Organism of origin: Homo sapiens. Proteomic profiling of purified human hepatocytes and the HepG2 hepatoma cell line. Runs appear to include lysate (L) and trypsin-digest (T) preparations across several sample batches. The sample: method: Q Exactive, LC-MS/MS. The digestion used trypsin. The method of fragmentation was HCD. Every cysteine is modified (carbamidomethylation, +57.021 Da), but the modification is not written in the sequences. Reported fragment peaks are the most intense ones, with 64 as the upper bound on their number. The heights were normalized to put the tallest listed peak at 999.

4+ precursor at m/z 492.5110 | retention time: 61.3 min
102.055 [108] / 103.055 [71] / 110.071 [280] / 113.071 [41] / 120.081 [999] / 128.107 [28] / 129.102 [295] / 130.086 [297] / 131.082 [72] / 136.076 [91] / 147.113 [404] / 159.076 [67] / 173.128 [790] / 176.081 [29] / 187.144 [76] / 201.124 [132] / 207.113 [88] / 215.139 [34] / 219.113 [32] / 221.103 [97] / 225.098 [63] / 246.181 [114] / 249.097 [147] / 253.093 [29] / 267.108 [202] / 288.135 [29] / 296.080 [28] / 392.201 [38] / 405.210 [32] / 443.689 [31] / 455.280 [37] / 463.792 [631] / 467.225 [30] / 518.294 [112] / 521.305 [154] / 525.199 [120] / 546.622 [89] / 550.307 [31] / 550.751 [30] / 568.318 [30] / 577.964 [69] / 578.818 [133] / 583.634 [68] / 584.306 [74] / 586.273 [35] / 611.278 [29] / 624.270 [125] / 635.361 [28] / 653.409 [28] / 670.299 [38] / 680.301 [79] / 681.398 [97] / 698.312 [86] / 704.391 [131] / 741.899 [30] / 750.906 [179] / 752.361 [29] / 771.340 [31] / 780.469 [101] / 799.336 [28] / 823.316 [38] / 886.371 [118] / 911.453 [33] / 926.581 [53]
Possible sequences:
* SLEHSGSLDDPNRISLVK, 0.99
Precursor mass error: +1.5 ppm
Intensity explained: 58%
Backbone bonds with an ion: 10 of 17
Residues whose order the peaks leave open: S1-L2, S5-G6, P11-L16
Peak assignments:
173.128,a2
463.792,y8++
147.113,y1
130.086,y1-NH3
129.102,y1-H2O
110.071,immonium H
267.108,EH internal
750.906,y14++
521.305,y9++
249.097,EH-H2O internal
578.818,y10++
201.124,b2
246.181,y2
102.055,immonium E
546.622,y15+++
698.312,b7
680.301,b7-H2O
225.098,HS internal
926.581,y8
455.280,y8-NH3++
215.139,y4-NH3++
741.899,y14-H2O++
467.225,b4
568.318,PNRIS internal
611.278,b6
752.361,b14-H2O++
635.361,y11++